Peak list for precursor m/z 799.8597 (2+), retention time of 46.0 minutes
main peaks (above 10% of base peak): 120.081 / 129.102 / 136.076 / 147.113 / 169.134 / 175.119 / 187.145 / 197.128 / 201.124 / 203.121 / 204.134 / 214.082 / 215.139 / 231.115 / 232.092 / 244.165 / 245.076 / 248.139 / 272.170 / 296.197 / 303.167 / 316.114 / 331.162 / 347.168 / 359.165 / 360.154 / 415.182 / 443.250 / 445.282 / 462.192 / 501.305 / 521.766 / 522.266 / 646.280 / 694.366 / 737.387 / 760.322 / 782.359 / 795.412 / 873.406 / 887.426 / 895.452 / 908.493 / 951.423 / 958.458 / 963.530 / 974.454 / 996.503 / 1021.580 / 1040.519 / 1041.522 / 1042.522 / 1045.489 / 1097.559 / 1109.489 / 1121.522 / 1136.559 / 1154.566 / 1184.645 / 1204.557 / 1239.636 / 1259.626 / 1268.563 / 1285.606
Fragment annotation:
175.12	y1 +R
347.17	y3 +GD
462.19	y4 +N(+0.98)
646.28	y6 +PS
760.32	y7 +N
873.41	y8 +L
974.45	y9 +T
1121.52	y10 +F
1268.56	y11 +M(+15.99)
232.09	b3 +SSG
331.16	b4 +V
1204.56	y11-CH4SO
214.08	b3-H2O
303.17	a4
120.08	imm. F
Peptide matches:
1) SSGVM(+15.99)FTLNPSN(+0.98)GDR (high)
Modified residues: oxidation on M5 and deamidation on N12; Molecular formula: C65H103N19O26S; Calculated monoisotopic mass: 1597.7042 Da; Precursor mass error: +0.4 ppm; Intensity explained: 33%; Bonds covered: 10 of 14; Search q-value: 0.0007; Measured neutral mass: 1597.705 Da

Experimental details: Sample conditions: organism: Metallosphaera javensis; material: whole cells; treatment: none (host monoculture). Proteolysis was carried out with trypsin. Instrument: Orbitrap Exploris 480, HCD.